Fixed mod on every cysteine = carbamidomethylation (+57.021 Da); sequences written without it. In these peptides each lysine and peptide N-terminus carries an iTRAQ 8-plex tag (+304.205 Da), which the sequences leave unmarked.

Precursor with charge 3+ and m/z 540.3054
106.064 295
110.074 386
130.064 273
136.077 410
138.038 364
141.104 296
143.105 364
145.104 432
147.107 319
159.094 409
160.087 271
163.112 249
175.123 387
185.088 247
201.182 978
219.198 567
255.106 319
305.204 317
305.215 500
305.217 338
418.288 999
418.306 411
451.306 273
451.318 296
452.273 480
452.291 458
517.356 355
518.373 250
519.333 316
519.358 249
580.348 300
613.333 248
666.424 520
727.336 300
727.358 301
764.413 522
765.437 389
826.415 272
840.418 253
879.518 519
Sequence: TLFLLDTAHQR 0.90
Modified residues: only the fixed ones | Calculated monoisotopic mass: 1617.9145 Da | Intensity explained: 16% | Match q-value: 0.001 | Source protein: Exportin-4 (Ahy_A06g027569, A0A445CP27) | Organism: Arachis hypogaea | Residues whose order the peaks leave open: T1-L2, D6-Q10
Peak identities:
175.12 y1
727.36 y6
840.42 y7
519.33 b2
666.42 b3
110.07 immonium H
305.22 cleaved tag

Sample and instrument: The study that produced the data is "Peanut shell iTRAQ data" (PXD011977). The origin of the sample is Arachis hypogaea. The digesting enzyme was trypsin. The instrument was TripleTOF 5600.